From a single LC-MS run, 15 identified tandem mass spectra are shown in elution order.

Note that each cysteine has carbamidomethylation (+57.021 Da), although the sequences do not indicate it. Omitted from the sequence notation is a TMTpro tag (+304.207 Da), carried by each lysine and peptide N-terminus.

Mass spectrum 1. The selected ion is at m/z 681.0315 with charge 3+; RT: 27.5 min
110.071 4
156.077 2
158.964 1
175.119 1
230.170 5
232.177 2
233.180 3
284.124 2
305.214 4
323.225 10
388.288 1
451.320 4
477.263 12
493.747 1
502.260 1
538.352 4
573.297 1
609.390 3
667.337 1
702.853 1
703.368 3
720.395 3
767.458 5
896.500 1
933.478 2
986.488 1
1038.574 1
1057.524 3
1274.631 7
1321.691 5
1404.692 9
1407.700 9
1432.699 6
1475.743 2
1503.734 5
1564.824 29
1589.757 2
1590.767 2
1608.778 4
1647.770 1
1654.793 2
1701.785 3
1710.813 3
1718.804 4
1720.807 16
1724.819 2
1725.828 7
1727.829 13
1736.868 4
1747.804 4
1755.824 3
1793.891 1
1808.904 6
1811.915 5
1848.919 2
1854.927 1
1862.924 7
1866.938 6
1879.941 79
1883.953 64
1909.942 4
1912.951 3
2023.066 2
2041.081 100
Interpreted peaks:
305.214	cleaved tag
451.320	y1
477.263	b2
493.747	b7-NH3++
502.260	b7++
538.352	y2
573.297	b9++
609.390	y3
703.368	b4-NH3
720.395	b4
767.458	y5
896.500	y6
986.488	b7-NH3
1038.574	y8
1057.524	b8-NH3
1274.631	b10
1321.691	y11
1432.699	b12
1475.743	a13
1503.734	b13
1564.824	y13
1590.767	b14
2041.081	precursor
Match: GDSRPGEAAESAASK
Probability correct: 0.99

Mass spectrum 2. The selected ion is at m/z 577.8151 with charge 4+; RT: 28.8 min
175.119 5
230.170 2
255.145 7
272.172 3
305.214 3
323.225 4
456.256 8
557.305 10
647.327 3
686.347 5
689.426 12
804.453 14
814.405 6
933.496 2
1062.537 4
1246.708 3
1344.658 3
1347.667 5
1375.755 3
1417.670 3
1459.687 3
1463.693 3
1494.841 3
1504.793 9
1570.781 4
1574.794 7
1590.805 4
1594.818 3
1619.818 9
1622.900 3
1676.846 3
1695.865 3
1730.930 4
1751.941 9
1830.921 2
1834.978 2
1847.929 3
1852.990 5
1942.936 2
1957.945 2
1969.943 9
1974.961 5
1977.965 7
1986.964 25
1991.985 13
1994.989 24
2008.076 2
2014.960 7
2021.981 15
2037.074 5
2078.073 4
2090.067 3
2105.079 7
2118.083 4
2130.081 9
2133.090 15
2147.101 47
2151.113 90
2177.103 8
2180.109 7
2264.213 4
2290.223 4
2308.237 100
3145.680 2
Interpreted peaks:
175.119	y1
255.145	y2-NH3
272.172	y2
305.214	cleaved tag
456.256	y4
557.305	y5
686.347	y6
689.426	b3
804.453	b4
814.405	y7
933.496	b5
1062.537	b6
1246.708	y8
1375.755	y9
1494.841	b7
1504.793	y10
1619.818	y11
1622.900	b8
1751.941	b9
1834.978	b10-H2O
1847.929	y13
1852.990	b10
2037.074	b12
2308.237	precursor
Match: RLDDEEKQETPSPR
Probability correct: 0.99

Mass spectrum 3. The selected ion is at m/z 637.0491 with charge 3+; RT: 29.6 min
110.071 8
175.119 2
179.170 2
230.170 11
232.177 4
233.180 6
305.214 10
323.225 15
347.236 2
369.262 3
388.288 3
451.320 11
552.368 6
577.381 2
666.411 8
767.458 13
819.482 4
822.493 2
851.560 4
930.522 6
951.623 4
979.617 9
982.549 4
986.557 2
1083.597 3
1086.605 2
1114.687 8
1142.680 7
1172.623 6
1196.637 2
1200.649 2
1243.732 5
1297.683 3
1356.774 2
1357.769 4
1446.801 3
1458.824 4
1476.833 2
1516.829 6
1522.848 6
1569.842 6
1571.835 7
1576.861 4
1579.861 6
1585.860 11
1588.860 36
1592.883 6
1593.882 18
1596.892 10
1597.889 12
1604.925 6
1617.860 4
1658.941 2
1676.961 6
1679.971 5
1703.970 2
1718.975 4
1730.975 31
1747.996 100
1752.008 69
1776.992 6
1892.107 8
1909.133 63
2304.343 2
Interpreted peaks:
305.214	cleaved tag
369.262	b1++
451.320	y1
552.368	y2
666.411	y3
767.458	y4
851.560	b2
930.522	y5
951.623	a3
979.617	b3
1114.687	a4
1142.680	b4
1172.623	y7
1243.732	b5
1357.769	b6
1458.824	b7
1909.133	precursor
Match: KNQYTNTK
Probability correct: 0.90

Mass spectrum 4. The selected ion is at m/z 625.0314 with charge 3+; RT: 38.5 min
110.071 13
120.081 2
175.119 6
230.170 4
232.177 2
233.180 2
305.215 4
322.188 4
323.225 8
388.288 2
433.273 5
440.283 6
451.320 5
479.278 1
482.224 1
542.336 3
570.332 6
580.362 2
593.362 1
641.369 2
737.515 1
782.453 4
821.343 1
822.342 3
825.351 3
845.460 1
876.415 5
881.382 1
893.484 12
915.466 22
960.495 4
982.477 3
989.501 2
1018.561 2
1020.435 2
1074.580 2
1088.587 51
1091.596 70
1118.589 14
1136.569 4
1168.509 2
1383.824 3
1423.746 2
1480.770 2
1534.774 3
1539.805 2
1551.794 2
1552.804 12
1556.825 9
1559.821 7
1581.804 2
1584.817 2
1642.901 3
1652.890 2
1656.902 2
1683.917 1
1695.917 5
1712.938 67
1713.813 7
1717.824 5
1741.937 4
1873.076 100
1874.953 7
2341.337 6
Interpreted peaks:
120.081	Imm-F
175.119	y1
305.215	cleaved tag
737.515	b1
876.415	y9
989.501	y10
1136.569	y11
1383.824	b8
1873.076	precursor
Match: KFIGGSGQVSER
Probability correct: 0.90

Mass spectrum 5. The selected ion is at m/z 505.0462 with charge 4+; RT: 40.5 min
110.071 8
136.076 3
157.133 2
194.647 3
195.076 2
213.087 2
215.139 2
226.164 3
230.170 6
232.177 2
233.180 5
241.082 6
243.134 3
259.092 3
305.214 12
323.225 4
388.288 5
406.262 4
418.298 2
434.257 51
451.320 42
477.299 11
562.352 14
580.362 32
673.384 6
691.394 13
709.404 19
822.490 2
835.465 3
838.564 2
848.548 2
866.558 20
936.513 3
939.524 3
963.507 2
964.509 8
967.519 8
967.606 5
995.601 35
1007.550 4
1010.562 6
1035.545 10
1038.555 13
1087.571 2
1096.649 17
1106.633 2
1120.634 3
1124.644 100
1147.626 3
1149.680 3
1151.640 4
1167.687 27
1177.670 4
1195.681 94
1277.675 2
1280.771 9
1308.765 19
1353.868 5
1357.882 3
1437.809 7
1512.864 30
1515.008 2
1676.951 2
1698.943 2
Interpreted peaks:
215.139	internal LE-CO
226.164	y1++
241.082	internal EE-H2O
243.134	internal LE
259.092	internal EE
305.214	cleaved tag
406.262	a1
434.257	b1
451.320	y1
562.352	y2-H2O
580.362	y2
691.394	y3-H2O
709.404	y3
822.490	y4
838.564	a2
848.548	b2-H2O
866.558	b2
967.606	a3
995.601	b3
1096.649	a4
1106.633	b4-H2O
1124.644	b4
1167.687	a5
1177.670	b5-H2O
1195.681	b5
1280.771	a6
1308.765	b6
1437.809	b7
Match: EKEEALEEK
Probability correct: 0.99

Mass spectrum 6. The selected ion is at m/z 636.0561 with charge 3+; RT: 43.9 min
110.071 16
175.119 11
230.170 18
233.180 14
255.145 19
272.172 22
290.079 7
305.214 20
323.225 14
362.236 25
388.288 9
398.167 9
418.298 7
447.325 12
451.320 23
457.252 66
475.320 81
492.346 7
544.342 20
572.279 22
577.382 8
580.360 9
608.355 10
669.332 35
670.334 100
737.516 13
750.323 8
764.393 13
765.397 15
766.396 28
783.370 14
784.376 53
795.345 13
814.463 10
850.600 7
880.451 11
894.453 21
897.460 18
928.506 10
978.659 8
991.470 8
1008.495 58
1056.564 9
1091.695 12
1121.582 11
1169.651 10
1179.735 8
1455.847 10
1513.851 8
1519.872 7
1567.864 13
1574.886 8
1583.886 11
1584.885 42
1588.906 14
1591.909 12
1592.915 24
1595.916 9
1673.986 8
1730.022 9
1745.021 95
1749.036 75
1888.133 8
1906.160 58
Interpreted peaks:
305.214	cleaved tag
451.320	y1
580.360	y2
737.516	b1
814.463	y4
850.600	b2
928.506	y5
978.659	b3
1056.564	y6
1169.651	y7
1179.735	b5
1455.847	b7
1906.160	precursor
Match: KIQNSFEK
Probability correct: 0.90

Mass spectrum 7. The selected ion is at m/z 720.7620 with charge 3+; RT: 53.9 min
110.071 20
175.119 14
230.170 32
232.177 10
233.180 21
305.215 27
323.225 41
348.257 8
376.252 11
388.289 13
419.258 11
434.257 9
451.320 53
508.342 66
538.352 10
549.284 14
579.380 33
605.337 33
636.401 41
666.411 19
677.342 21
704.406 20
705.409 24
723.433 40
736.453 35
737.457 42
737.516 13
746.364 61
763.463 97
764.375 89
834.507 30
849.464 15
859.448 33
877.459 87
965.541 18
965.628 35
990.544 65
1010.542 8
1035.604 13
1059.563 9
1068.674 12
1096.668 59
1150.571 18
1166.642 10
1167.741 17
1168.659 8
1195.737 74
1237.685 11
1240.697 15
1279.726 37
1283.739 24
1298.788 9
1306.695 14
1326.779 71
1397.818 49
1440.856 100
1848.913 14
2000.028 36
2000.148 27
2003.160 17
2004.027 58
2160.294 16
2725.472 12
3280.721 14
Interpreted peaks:
305.215	cleaved tag
451.320	y1
579.380	y2
666.411	y3
737.516	b1
763.463	y4
834.507	y5
965.541	y6
965.628	b3
1068.674	a4
1096.668	b4
1167.741	a5
1195.737	b5
1298.788	a6
1326.779	b6
1397.818	b7
Match: KVEMVMAPSQK
Probability correct: 0.99

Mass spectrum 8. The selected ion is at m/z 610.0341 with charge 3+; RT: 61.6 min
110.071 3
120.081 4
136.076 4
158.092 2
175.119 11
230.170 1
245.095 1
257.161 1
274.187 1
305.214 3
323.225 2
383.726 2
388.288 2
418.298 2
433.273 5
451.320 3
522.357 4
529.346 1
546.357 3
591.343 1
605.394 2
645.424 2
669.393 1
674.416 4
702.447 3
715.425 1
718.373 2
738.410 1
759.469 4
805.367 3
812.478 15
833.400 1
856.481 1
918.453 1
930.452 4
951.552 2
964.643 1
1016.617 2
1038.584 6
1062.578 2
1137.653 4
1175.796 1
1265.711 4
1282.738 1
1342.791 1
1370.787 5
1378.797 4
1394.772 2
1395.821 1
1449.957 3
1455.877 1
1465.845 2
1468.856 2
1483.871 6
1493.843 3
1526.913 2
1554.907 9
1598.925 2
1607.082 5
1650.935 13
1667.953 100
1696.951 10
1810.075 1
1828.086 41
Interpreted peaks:
158.092	y1-NH3
175.119	y1
257.161	y2-NH3
274.187	y2
305.214	cleaved tag
433.273	b1
529.346	y5
546.357	b2
674.416	b3
715.425	y6
812.478	y7
951.552	y8-NH3
1016.617	b6
1038.584	y9-NH3
1137.653	y10-NH3
1265.711	y11-NH3
1282.738	y11
1342.791	a9
1370.787	b9
1378.797	y12-NH3
1395.821	y12
1455.877	a10
1483.871	b10
1526.913	a11
1554.907	b11
1828.086	precursor
Match: QIQVSRPWALAVR
Probability correct: 0.99

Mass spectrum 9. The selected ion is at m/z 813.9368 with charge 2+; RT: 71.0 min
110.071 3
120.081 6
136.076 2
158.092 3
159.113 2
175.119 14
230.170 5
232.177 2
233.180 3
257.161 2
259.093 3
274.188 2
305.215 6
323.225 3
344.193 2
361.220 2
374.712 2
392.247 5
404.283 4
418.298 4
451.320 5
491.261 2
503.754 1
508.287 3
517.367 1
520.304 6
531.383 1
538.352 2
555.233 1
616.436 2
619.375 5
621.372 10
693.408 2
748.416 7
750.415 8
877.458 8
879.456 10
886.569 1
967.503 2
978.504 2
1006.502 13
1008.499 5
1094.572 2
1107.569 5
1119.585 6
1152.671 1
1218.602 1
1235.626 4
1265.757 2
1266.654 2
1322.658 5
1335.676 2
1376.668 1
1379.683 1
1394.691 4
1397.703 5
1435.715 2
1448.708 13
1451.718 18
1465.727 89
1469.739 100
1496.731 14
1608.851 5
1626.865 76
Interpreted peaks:
120.081	Imm-F
158.092	y1-NH3
175.119	y1
257.161	y2-NH3
274.188	y2
305.215	cleaved tag
344.193	y3-NH3
361.220	y3
392.247	b1
491.261	y4-NH3
508.287	y4
520.304	b2
619.375	b3
621.372	y5
748.416	b4
750.415	y6
877.458	b5
879.456	y7
978.504	a6
1006.502	b6
1008.499	y8
1107.569	y9
1119.585	b7
1218.602	y10-NH3
1235.626	y10
1266.654	b8
1335.676	b9-H2O
1435.715	b10-NH3
1626.865	precursor
Match: SQVEEELFSVR
Probability correct: 0.99

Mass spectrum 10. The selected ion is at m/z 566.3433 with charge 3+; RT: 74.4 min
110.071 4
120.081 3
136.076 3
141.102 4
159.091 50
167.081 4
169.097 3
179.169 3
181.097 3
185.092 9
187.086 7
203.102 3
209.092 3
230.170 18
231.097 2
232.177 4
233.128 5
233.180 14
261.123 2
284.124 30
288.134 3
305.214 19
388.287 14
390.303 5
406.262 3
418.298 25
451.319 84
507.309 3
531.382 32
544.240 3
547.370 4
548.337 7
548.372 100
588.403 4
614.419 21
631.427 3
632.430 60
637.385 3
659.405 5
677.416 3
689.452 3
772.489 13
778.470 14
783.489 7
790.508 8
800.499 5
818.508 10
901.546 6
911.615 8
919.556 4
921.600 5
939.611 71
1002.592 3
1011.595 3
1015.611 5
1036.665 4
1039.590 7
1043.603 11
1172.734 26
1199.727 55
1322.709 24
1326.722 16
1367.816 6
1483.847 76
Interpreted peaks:
159.091	Imm-W
185.092	internal TT-H2O
203.102	internal TT
231.097	internal TE
288.134	internal TW
305.214	cleaved tag
390.303	a1
418.298	b1
451.319	y1
531.382	b2
548.372	y2
614.419	b3-H2O
632.430	b3
659.405	y3-H2O
677.416	y3
800.499	b4-H2O
818.508	b4
901.546	b5-H2O
919.556	b5
1002.592	b6-H2O
Match: IITWTTEPK
Probability correct: 0.99

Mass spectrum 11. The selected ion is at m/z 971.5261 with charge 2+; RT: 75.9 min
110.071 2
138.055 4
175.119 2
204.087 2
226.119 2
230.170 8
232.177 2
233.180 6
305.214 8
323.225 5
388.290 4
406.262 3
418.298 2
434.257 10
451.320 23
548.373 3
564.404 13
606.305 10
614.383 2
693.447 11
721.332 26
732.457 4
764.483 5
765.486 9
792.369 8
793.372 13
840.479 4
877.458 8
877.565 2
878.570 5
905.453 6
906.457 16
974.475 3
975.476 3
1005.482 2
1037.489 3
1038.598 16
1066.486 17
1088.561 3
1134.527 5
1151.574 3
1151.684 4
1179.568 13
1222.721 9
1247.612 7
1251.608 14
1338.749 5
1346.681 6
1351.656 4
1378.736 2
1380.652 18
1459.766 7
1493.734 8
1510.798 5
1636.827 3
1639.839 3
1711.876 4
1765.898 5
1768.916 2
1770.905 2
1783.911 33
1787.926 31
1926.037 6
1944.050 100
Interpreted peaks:
305.214	cleaved tag
406.262	a1
434.257	b1
451.320	y1
564.404	y2
606.305	b3
693.447	y3
721.332	b4
764.483	y4
792.369	b5
877.458	a6
877.565	y5
905.453	b6
Match: EGDDAICLAELK
Probability correct: 0.99

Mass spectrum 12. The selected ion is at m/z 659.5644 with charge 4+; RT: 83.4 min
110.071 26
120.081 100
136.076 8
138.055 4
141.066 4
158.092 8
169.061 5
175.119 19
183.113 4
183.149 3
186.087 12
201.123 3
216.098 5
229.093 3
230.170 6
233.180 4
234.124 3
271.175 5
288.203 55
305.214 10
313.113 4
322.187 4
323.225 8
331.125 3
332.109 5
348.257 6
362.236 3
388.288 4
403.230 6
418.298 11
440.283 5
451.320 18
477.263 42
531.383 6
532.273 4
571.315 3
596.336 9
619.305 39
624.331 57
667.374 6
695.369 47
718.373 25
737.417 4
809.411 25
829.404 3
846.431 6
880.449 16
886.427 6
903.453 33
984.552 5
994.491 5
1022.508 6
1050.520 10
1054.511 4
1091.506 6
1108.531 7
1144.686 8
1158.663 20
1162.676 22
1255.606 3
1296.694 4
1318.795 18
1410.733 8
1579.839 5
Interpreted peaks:
120.081	Imm-F
158.092	y1-NH3
175.119	y1
186.087	internal AN
216.098	internal NT
229.093	internal NN
271.175	y2-NH3
288.203	y2
305.214	cleaved tag
313.113	internal DNT-H2O
331.125	internal DNT
332.109	internal SED
362.236	b1
403.230	y3
477.263	b2
532.273	y4
596.336	a3
619.305	y5
624.331	b3
667.374	a4
695.369	b4
718.373	y6
809.411	b5
829.404	y7-NH3
846.431	y7
880.449	b6
886.427	y8-NH3
903.453	y8
994.491	b7
1050.520	y9
1091.506	b8-NH3
1108.531	b8
1255.606	b9
Match: GDFANANNFDNTFGQVSEDLR
Probability correct: 0.99

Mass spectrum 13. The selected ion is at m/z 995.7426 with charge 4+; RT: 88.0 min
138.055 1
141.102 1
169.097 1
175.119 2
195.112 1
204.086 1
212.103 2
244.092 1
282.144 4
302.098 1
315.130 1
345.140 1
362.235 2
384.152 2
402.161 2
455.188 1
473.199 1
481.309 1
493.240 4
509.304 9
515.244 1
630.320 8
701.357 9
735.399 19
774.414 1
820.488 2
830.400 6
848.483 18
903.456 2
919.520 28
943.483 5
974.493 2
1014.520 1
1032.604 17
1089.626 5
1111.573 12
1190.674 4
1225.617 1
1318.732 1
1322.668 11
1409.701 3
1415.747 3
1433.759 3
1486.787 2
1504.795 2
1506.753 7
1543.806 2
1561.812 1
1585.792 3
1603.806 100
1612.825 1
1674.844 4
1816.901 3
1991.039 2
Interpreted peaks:
141.102	internal AP-CO
169.097	internal AP
175.119	y1
195.112	internal PP
212.103	internal PN
244.092	internal QD
282.144	internal PPS
302.098	internal ADD
315.130	internal QDA
345.140	internal TQD
362.235	b1
402.161	internal GTQD
481.309	a2
493.240	internal PPSPN
509.304	b2
630.320	y5
701.357	y6
735.399	b4
820.488	a5
830.400	y7
848.483	b5
919.520	b6
943.483	y8
1014.520	y9
1032.604	b7
1089.626	b8
1111.573	y10
1190.674	b9
1225.617	y11
1318.732	b10
1322.668	y12
1409.701	y13
1415.747	b11-H2O
1433.759	b11
1486.787	b12-H2O
1504.795	b12
1506.753	y14
1543.806	b13-H2O
1561.812	b13
1585.792	y15-H2O
1603.806	y15
1674.844	y16
1816.901	b16-H2O
Match: GFPELALGTQDAGSEGAADDVAPPSPNPALEAPTQER
Probability correct: 0.99

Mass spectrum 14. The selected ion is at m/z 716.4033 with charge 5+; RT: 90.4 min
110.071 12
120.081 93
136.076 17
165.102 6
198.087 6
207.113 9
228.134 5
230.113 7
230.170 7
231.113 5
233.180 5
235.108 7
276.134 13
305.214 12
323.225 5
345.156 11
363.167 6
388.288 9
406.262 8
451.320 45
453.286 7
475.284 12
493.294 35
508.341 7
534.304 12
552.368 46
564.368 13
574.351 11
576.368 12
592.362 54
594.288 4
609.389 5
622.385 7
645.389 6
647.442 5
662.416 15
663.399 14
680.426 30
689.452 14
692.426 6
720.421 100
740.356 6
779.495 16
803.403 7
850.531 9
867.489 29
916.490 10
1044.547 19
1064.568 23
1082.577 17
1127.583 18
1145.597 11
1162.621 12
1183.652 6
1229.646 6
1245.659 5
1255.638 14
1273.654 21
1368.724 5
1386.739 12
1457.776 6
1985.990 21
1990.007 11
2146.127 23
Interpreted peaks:
110.071	Imm-H
120.081	Imm-F
207.113	internal SF-CO
228.134	internal VQ
230.113	internal QT
235.108	internal SF
276.134	internal QF
305.214	cleaved tag
345.156	internal FQS-H2O
363.167	internal FQS
406.262	b1
451.320	y1
475.284	b2-H2O
493.294	b2
534.304	internal PTVVH
552.368	y2
564.368	a3
574.351	b3-H2O
592.362	b3
662.416	y3-H2O
663.399	y3-NH3
680.426	y3
692.426	a4
720.421	b4
779.495	y4
850.531	y5
867.489	b5
1064.568	b7-H2O
1082.577	b7
1229.646	b8
Match: TSVQFQSFLPTVVHPGDLQTQLAVQTK
Probability correct: 0.90

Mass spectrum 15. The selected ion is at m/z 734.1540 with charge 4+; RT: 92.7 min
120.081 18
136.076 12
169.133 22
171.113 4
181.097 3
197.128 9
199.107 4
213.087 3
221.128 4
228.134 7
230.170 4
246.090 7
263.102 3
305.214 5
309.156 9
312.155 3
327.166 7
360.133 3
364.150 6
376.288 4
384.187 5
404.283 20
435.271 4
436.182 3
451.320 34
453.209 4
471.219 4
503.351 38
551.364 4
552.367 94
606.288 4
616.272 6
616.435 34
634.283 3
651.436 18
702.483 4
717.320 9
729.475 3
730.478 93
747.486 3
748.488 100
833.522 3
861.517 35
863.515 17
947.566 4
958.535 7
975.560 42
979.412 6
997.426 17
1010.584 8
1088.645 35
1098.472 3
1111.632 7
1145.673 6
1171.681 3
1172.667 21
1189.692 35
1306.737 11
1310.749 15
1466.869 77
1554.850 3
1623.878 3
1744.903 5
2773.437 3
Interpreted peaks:
120.081	Imm-F
136.076	Imm-Y
169.133	internal PV-CO
171.113	internal TP-CO
181.097	internal TP-H2O
197.128	internal PV
199.107	internal TP
213.087	internal DP
228.134	internal LN
246.090	internal NM
263.102	internal FD
305.214	cleaved tag
309.156	internal PTQ-H2O
312.155	internal DPV
327.166	internal PTQ
360.133	internal NMN
364.150	internal TFD
376.288	a1
384.187	internal PTQG
404.283	b1
436.182	internal QGSY
451.320	y1
471.219	internal PTQGS
503.351	b2
552.367	y2
616.435	b3
634.283	internal PTQGSY
651.436	y3
702.483	a4
730.478	b4
748.488	y4
833.522	a5
861.517	b5
863.515	y5
947.566	a6
958.535	b6-NH3
975.560	b6
1010.584	y6
1088.645	b7
1111.632	y7
1171.681	b8-H2O
1172.667	b8-NH3
1189.692	b8
1554.850	b12-H2O
1744.903	y13
Match: VVLNMNLTPTQGSYTFDPVTK
Probability correct: 0.99

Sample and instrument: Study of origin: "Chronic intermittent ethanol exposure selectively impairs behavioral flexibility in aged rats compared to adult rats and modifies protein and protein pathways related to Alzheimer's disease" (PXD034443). Sample from Rattus norvegicus. The sample: material: hippocampus; time: aged (70 weeks old at start); tmt mix: ethanol gavage and water gavage rats; fraction: 16. Digestion: trypsin. What were the spectra measured on? Q Exactive HF.